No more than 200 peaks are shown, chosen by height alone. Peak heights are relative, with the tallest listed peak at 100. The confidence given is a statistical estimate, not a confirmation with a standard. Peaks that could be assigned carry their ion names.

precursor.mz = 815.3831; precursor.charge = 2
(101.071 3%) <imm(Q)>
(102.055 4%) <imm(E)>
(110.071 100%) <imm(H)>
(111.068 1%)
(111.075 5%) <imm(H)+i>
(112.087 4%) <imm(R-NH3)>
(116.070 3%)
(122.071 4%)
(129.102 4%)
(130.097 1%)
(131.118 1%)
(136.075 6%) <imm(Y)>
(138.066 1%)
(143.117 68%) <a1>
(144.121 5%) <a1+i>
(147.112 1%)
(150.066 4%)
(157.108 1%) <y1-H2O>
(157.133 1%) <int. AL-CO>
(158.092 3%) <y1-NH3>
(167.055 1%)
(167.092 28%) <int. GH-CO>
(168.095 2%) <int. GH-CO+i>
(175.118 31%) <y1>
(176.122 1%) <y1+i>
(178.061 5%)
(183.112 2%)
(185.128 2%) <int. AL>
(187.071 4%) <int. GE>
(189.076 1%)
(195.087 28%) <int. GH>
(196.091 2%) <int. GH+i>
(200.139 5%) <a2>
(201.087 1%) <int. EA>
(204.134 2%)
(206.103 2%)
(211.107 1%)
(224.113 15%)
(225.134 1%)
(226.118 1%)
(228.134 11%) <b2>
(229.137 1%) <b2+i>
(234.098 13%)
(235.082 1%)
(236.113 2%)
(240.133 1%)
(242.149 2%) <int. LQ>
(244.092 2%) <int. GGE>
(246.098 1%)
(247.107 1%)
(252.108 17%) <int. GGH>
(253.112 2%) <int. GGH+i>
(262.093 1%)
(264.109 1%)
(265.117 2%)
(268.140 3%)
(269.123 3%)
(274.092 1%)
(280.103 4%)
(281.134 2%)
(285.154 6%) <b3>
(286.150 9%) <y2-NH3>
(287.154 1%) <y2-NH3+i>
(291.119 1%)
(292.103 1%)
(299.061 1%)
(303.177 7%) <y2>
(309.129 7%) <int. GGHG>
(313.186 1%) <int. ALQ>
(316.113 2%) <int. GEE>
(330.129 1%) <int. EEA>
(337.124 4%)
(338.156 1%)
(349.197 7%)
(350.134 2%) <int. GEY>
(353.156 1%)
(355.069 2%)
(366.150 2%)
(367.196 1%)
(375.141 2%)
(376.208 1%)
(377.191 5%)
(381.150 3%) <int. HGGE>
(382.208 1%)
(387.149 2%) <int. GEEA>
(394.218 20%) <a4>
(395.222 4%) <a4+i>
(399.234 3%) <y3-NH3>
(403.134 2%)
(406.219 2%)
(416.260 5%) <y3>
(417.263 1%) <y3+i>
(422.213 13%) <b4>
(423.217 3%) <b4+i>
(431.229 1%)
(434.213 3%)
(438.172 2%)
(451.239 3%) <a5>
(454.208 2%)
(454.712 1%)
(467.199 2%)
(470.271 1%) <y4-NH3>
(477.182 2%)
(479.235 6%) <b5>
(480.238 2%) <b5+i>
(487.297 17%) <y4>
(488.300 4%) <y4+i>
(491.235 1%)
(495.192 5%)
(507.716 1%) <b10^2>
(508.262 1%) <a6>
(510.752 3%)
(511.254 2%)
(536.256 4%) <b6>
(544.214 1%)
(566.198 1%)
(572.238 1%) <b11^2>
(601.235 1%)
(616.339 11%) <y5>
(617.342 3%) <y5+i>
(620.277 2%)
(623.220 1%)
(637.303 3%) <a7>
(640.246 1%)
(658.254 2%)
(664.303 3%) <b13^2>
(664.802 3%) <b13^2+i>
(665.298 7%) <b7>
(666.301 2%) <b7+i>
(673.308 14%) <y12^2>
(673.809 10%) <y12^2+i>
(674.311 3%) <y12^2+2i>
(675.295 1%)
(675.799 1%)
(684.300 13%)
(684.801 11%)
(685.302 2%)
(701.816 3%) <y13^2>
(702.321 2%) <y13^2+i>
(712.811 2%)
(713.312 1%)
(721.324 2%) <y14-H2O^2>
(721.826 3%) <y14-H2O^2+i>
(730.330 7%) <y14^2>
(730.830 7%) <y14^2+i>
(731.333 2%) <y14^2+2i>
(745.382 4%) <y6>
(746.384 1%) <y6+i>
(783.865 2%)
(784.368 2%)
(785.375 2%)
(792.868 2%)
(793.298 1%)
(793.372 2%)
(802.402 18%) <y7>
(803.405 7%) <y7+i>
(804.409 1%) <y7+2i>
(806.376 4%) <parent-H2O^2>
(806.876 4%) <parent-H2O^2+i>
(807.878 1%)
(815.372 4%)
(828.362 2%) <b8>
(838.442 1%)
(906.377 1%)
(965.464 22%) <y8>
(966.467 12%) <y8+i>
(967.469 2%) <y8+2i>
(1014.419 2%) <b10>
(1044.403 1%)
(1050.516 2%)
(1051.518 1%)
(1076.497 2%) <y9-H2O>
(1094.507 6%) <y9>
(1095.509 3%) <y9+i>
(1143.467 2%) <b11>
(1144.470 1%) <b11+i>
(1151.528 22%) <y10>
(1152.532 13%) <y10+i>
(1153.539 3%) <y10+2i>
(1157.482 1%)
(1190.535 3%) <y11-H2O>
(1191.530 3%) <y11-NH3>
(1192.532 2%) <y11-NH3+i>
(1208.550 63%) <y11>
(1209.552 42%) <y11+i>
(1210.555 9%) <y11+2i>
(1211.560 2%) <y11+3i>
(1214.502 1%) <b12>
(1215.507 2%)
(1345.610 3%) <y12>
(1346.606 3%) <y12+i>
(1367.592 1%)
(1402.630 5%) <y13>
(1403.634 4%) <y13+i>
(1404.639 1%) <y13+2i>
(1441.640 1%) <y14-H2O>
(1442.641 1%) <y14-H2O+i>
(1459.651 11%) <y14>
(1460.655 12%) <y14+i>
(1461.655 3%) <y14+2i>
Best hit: [Carbamidomethyl]-IGGHGGEYGEEALQR
Reliability: 90%
Formula: C68H104N22O25
Monoisotopic mass: 1628.7543 Da
Mass error: -1.6 ppm
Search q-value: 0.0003
Neutral mass: 1628.752 Da
Order not shown by the fragments: none

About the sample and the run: The sample analysed here came from Rattus norvegicus. Digestion was done with trypsin.